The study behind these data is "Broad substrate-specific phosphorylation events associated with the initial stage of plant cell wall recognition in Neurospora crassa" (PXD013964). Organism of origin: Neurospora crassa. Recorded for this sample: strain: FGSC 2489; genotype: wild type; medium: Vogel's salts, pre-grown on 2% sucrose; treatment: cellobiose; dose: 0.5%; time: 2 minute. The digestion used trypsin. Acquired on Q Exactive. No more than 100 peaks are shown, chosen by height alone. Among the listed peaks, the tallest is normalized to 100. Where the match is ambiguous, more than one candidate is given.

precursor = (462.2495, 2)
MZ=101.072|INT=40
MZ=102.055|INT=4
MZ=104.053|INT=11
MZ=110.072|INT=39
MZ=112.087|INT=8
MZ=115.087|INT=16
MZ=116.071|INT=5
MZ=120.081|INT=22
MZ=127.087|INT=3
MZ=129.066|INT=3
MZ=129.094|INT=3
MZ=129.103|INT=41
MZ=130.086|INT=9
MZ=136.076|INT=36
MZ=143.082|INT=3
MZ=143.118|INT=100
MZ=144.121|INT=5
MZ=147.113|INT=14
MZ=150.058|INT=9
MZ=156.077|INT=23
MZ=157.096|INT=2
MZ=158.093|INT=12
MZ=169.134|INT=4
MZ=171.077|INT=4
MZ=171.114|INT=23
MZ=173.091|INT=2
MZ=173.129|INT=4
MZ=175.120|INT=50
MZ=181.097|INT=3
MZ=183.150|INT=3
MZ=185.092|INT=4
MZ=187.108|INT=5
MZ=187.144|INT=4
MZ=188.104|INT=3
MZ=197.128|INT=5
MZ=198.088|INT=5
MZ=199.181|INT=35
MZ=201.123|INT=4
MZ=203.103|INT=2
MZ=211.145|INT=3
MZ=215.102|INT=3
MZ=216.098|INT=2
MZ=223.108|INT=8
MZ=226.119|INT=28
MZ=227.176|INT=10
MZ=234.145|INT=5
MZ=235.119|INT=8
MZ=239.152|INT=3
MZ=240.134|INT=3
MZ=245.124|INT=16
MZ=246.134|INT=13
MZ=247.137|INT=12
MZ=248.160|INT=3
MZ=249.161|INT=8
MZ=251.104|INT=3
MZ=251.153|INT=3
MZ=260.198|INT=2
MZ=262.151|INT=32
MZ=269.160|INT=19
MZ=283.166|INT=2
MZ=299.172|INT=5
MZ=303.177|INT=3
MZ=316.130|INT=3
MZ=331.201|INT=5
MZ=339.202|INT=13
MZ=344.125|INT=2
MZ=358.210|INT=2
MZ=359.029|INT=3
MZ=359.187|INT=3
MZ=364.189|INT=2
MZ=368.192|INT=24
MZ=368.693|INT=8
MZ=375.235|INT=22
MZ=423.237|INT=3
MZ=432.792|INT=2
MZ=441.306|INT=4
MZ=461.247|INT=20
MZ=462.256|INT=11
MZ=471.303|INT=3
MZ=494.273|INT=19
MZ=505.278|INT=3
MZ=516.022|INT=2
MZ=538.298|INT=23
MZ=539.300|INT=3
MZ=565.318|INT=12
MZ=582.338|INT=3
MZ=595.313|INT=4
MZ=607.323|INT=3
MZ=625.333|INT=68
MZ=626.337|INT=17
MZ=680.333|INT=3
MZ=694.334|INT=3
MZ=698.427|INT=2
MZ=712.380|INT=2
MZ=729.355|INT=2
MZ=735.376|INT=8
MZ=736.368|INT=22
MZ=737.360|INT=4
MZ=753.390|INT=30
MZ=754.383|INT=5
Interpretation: GLQSYISR - near certain, 99%
Elemental formula: C40H66N12O13
Calculated monoisotopic mass: 922.4872 Da
Precursor mass error: -3.0 ppm
Share of listed intensity explained: 51%
Protein's organism: Neurospora crassa
Neutral mass: 922.484 Da
Fragment assignments:
101.072: immonium Q
112.087: immonium R-NH3
136.076: immonium Y
143.118: a2
144.121: a2 isotope
158.093: y1-NH3
171.114: b2
173.129: internal-IS-CO
175.120: y1
188.104: internal-QS-CO
198.088: internal-QS-H2O
201.123: internal-IS
216.098: internal-QS
223.108: internal-SY-CO
245.124: y2-NH3
251.104: internal-SY
262.151: y2
299.172: b3
358.210: y3-NH3
364.189: internal-SYI
368.192: b4-H2O
375.235: y3
538.298: y4
539.300: y4 isotope
607.323: y5-H2O
625.333: y5
626.337: y5 isotope
735.376: y6-H2O
736.368: y6-NH3
753.390: y6